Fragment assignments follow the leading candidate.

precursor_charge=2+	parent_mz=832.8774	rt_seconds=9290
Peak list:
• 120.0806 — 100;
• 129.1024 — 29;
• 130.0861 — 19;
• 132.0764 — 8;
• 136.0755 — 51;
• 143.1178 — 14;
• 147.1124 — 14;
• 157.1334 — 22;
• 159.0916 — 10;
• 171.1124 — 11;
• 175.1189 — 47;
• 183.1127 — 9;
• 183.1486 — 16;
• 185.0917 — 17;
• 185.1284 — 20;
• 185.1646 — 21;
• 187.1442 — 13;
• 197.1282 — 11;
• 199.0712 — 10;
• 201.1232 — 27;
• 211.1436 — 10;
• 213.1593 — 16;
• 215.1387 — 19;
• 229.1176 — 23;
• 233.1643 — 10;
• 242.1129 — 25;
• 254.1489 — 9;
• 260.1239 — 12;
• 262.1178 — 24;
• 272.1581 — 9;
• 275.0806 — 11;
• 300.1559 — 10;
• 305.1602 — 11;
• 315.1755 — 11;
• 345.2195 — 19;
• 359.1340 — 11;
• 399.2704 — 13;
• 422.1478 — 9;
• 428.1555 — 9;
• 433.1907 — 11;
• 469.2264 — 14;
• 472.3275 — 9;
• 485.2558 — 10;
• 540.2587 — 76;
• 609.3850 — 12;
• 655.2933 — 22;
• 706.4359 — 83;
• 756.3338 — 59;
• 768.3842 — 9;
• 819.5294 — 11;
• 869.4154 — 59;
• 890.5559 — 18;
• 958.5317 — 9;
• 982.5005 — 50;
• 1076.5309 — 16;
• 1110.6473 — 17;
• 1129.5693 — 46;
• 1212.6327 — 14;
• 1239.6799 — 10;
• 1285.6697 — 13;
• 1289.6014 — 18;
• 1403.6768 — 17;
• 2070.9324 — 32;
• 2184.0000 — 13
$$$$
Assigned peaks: imm F at 120.08 | y1 at 175.12 | b2 at 262.12 | y2-NH3 at 305.16 | b3-NH3 at 359.13 | int NC(cam)F at 422.15 | y4 at 540.26 | y6 at 756.33 | y7 at 869.42 | y8 at 982.50 | y9 at 1129.57 | y10 at 1289.60
Candidates:
- FNNC(cam)FLITDSMFR (high, 99%)
Modifications: carbamidomethylation on C4
Molecular formula: C74H109N19O21S2
Calculated monoisotopic mass: 1663.7487 Da
Intensity explained: 37%
Bonds covered: 8 of 12
Protein match: Nuclear transport factor 2 (Q15ES0)
Position in protein: 111-123
Protein's organism: Schistosoma mansoni
Residues whose order the peaks leave open: F1-N2, T8-D9, S10-F12

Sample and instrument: Organism: Schistosoma mansoni. Conditions of this sample: material: male posterior third (back end); time: adult, 45 days after mouse infection; sex: male. The peptides result from digestion with trypsin.